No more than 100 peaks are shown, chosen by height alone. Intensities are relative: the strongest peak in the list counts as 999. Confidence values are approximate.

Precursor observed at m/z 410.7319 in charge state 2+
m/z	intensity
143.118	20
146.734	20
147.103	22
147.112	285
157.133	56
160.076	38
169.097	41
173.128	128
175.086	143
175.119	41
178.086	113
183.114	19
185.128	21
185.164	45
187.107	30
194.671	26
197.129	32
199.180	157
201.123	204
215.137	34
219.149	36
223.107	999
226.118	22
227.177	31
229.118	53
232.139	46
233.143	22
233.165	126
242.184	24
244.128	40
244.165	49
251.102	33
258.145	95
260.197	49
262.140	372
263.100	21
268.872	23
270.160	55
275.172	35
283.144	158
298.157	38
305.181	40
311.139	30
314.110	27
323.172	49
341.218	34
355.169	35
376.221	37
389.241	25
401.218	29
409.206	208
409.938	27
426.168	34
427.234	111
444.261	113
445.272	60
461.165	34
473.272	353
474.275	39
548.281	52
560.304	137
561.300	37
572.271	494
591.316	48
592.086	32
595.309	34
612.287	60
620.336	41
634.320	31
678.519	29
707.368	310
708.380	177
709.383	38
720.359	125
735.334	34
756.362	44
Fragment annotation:
ion	m/z
y1	147.112
y3	305.181
y4	376.221
y5	473.272
y6	620.336
y7	707.368
b2	201.123
b2-H2O	183.114
b4-H2O	427.234
a2	173.128
internal-PAG	226.118
y5 iso1	474.275
Best candidate: ISFPAGTK (confident, 99%)
Theoretical neutral mass: 819.4491 Da
Precursor mass error: +0.2 ppm
Matched intensity: 23%
Protein: Putative methylated-DNA methyltransferase (ybaZ, Q6MHA7)
Location: 65-72
Measured neutral mass: 819.449 Da
Residues the ladder does not order: G6-T7

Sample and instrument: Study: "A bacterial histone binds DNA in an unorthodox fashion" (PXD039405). Digested with trypsin. Fragmentation | HCD.